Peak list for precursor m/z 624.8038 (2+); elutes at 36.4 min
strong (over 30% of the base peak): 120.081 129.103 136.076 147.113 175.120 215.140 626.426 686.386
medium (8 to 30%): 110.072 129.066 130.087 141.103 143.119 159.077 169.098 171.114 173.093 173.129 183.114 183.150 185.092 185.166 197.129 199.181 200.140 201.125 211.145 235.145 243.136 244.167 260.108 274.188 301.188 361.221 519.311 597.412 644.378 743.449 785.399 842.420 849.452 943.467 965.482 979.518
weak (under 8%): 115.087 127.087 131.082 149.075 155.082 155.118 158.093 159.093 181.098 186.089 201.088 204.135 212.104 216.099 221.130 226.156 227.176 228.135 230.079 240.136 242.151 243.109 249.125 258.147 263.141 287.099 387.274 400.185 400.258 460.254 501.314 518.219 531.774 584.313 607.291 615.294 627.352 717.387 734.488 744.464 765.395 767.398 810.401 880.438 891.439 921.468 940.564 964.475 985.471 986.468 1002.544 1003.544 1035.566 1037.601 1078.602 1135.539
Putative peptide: TGFTGGLNYYR (0.95); alternatively TGFTGGINYYR (0.05)
Leucine and isoleucine cannot be told apart here.
Mods: none; Molecular formula: C57H81N15O17; Calculated monoisotopic mass: 1247.5935 Da; Error: -0.4 ppm; Share of listed intensity explained: 27%; Backbone bonds with an ion: 6 of 10; Neutral mass: 1247.593 Da; Order not shown by the fragments: T1-G2, G6-L7, N8-Y10
Fragment ions, taking the likeliest candidate:
* 175.120 = y1
* 615.294 = y4
* 785.399 = y6
* 842.420 = y7
* 943.467 = y8
* 159.077 = b2
* 158.093 = y1-17
* 131.082 = a2
* 216.099 = int(TGG)
* 228.135 = int(GGL)
* 120.081 = imm. F
* 136.076 = imm. Y

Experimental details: The digest was prepared with trypsin. Fragmented using HCD.